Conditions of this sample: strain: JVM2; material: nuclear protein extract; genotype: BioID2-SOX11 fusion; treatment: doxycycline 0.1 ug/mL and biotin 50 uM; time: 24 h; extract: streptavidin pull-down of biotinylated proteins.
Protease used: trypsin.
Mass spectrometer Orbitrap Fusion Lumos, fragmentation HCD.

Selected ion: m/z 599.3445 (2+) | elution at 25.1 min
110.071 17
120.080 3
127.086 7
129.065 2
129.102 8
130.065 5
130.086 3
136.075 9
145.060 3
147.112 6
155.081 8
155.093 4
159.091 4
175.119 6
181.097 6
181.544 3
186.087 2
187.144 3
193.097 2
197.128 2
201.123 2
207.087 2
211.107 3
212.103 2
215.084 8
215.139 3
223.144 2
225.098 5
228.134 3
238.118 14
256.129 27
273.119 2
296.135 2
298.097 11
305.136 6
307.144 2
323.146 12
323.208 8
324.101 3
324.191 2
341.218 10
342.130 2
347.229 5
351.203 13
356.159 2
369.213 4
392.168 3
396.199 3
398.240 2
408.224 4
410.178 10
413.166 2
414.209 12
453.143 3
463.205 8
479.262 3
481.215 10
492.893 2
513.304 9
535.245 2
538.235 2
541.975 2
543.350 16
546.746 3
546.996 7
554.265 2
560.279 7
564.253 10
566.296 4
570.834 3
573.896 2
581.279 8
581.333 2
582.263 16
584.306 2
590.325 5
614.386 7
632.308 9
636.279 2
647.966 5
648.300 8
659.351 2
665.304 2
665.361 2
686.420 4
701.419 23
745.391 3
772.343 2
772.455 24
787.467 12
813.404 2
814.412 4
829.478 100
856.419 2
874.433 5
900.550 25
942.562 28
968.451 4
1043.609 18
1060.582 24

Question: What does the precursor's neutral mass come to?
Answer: Neutral mass = 2 × (m/z − 1.00728) = 1196.674 Da.

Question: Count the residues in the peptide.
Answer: Length: 13 residues.

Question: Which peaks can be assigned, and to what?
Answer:
147.112: y1
347.229: y3
543.350: y5
614.386: y6
701.419: y7
772.455: y8
829.478: y9
942.562: y10
1043.609: y11
570.834: y12++
155.081: b2
256.129: b3
369.213: b4
584.306: b7
129.102: y1-H2O
130.086: y1-NH3
513.304: y11-H2O++
238.118: b3-H2O
351.203: b4-H2O
408.224: b5-H2O
479.262: b6-H2O
566.296: b7-H2O
127.086: a2
228.134: a3
341.218: a4
129.065: int GA
187.144: int TL-CO
197.128: int PV
201.123: int VT
215.139: int TL

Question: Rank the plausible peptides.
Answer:
#1 GPTLGASAPVTVK [99%]

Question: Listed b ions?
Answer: b2, b3, b4 and b7.

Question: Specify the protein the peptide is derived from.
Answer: E3 ubiquitin-protein ligase MSL2 (MSL2, Q9HCI7), residues 363 to 375.